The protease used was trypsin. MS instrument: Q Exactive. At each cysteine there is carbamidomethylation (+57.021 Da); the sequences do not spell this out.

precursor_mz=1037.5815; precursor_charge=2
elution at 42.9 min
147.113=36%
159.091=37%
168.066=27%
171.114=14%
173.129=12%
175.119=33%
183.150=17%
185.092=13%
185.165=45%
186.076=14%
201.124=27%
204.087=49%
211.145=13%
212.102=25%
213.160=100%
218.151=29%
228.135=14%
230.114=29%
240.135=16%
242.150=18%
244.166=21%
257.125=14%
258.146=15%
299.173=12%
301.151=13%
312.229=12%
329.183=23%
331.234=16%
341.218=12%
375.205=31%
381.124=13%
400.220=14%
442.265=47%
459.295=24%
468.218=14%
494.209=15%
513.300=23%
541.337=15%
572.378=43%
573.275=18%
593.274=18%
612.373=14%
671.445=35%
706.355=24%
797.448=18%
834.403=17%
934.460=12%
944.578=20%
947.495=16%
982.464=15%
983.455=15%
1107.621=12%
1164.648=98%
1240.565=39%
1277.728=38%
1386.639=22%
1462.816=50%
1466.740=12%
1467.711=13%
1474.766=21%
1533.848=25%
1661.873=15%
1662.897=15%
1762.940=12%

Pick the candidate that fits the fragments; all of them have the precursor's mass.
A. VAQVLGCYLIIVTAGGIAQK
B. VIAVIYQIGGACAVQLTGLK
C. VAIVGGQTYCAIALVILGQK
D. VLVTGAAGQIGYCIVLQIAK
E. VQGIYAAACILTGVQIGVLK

Answer: D

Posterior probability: 90%
Peak identities: [(147.11, "y1"), (218.15, "y2"), (331.23, "y3"), (459.30, "y4"), (572.38, "y5"), (671.45, "y6"), (1107.62, "y9"), (1164.65, "y10"), (1277.73, "y11"), (1462.82, "y13"), (1533.85, "y14"), (1762.94, "y17"), (213.16, "b2"), (312.23, "b3"), (541.34, "b6"), (612.37, "b7"), (797.45, "b9"), (201.12, "y2-NH3"), (442.27, "y4-NH3"), (185.17, "a2"), (171.11, "int. IG"), (212.10, "int. TGA-H2O"), (230.11, "int. TGA"), (240.14, "int. VTG-H2O"), (242.15, "int. QI"), (257.13, "int. AGQ"), (258.15, "int. VTG"), (299.17, "int. GQI"), (301.15, "int. TGAA"), (329.18, "int. VTGA"), (341.22, "int. VLQ"), (381.12, "int. GYC"), (494.21, "int. IGYC")]